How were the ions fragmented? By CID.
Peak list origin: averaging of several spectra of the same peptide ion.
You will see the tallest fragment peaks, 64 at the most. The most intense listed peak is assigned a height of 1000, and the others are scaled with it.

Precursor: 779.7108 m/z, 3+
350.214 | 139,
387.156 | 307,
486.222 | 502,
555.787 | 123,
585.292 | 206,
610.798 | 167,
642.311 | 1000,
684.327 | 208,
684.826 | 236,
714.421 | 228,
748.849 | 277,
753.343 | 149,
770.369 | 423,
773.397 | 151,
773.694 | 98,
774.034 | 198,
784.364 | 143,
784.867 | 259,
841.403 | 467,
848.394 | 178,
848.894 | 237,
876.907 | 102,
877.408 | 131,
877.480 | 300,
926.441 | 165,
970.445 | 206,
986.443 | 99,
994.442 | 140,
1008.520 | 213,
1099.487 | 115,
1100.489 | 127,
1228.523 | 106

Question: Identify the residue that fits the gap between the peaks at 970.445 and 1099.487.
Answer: Gap 129.042: glutamate (E), residue mass 129.043.

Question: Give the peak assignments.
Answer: {"y4": 387.156, "y5": 486.222, "y6": 585.292, "y7": 642.311, "y8": 770.369, "y9": 841.403, "y10": 970.445, "y11": 1099.487, "y12": 1228.523, "y19++": 994.442, "b3": 350.214, "b7": 714.421, "b8": 877.480, "b9": 1008.520, "b12++": 684.327, "b13++": 748.849, "b14++": 784.364, "b15++": 848.394, "b16++": 876.907, "b17++": 926.441, "y8-NH3": 753.343, "b11-H2O++": 610.798, "parent-H2O+++": 773.694, "b12++ iso1": 684.826, "parent-H2O+++ iso1": 774.034, "b14++ iso1": 784.867, "b15++ iso1": 848.894, "b16++ iso1": 877.408, "y11 iso1": 1100.489}

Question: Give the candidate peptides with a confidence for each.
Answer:
#1 IHVPGPLYMTEEEAQGVVSSGH: 99%

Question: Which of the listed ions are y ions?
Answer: y4, y5, y6, y7, y8, y9, y10, y11, y12 and y19.

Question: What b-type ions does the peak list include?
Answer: b3, b7, b8, b9, b12, b13, b14, b15, b16 and b17.

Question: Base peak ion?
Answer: m/z: 642.311 | Ion: y7 | Description: the last 7 residues (GVVSSGH), charge 1+

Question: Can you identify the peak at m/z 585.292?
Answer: m/z 585.292 is due to y6, that is, the last 6 residues (VVSSGH), charge 1+.